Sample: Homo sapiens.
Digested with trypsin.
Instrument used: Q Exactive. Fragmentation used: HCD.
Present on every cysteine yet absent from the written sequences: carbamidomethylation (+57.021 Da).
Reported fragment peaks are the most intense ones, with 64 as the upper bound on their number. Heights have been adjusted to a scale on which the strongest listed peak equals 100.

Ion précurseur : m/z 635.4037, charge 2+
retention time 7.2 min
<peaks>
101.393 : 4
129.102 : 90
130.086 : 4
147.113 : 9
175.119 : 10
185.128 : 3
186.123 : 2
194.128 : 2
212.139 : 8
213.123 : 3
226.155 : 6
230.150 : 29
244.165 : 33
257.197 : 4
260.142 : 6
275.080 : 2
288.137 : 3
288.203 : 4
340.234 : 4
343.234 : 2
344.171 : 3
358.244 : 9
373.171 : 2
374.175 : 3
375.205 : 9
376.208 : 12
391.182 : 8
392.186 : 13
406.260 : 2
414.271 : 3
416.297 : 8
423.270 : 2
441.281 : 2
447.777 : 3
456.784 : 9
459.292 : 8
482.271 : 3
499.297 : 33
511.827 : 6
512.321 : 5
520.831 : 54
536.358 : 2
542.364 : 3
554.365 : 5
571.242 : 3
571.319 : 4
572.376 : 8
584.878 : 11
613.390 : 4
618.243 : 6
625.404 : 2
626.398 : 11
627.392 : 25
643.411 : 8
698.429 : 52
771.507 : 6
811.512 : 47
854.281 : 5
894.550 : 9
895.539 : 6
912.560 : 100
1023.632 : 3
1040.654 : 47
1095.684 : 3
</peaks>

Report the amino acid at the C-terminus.
R = arginine.

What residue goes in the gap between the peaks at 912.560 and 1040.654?
The observed gap, 128.094, agrees with the residue mass of lysine (K), 128.095.

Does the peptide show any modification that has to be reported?
No, none.

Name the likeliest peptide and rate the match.
TKKTLAKPNIR (0.99)

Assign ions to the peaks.
175.119: y1
185.128: int(LA)
212.139: b2-H2O
213.123: b2-NH3
226.155: int(KP)
230.150: b2
257.197: int(KK)
288.203: y2
340.234: b3-H2O
343.234: int(KTL)
358.244: b3
406.260: y7^2
414.271: int(KTLA)
441.281: b4-H2O
447.777: y8-H2O^2
456.784: y8^2
459.292: b4
482.271: y4-NH3
499.297: y4
511.827: y9-H2O^2
512.321: y9-NH3^2
520.831: y9^2
554.365: b5-H2O
572.376: b5
584.878: y10^2
625.404: b6-H2O
626.398: p-H2O^2
627.392: y5
643.411: b6
698.429: y6
771.507: b7
811.512: y7
894.550: y8-H2O
895.539: y8-NH3
912.560: y8
1023.632: y9-NH3
1040.654: y9
1095.684: b10

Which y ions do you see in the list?
y1, y2, y4, y5, y6, y7, y8, y9 and y10.

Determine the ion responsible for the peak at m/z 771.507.
The m/z 771.507 peak is b7, meaning the first 7 residues (TKKTLAK), charge 1+.

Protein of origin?
Trifunctional enzyme subunit beta, mitochondrial (HADHB, P55084), residues 42 to 52.

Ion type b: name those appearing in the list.
b2, b3, b4, b5, b6, b7 and b10.